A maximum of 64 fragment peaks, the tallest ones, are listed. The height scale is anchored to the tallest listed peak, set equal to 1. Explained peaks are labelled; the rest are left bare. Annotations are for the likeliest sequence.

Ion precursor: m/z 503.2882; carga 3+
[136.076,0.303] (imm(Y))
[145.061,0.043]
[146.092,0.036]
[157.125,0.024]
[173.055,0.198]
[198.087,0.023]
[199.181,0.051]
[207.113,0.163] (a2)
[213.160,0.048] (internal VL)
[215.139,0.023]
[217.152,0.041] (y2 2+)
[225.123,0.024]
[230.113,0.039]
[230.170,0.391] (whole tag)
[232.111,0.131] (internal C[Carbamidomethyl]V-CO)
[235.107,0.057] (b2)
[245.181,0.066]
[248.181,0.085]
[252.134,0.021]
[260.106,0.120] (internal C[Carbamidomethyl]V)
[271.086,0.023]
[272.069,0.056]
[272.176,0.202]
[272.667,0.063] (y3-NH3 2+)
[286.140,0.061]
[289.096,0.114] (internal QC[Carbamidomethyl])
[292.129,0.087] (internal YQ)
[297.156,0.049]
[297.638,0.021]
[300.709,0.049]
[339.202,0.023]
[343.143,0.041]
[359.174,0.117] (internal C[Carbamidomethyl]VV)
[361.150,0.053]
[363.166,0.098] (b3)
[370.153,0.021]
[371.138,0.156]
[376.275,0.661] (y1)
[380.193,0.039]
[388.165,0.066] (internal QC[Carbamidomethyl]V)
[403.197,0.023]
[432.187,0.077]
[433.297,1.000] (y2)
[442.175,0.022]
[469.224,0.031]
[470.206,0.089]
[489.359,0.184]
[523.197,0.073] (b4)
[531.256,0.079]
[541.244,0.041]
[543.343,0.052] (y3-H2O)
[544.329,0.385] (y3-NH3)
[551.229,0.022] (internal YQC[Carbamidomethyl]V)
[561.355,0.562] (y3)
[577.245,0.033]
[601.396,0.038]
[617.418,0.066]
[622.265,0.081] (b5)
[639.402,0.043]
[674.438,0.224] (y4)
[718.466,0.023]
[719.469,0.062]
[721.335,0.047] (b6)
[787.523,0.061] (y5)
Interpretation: AYQC[Carbamidomethyl]VVLLQGK[TMT6plex]
Assignment confidence: firm
PTMs: carbamidomethylation on C4 and a TMT 6/10/11-plex tag on K11; Formula: C65[13C]4H115N16[15N]O18S; Calculated monoisotopic mass: 1506.8431 Da; Share of listed intensity explained: 69%; Bond coverage: 9 of 10; Source protein: Arginine--tRNA ligase, cytoplasmic (RARS1, P54136); Taxon: Homo sapiens; Observed mass: 1506.843 Da; Residues whose order the peaks leave open: A1-Y2

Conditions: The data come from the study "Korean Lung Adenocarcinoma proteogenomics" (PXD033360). Source organism: Homo sapiens. Sample details: material: lung tissue; clinical group: never-smoker lung adenocarcinoma without EGFR or ALK alteration; extract: tryptic peptides, high-pH reversed-phase fraction, global proteome; fraction: 24. Enzymatic digestion was performed using trypsin. Mass spectrometer: Q Exactive. Fragmentation method: HCD.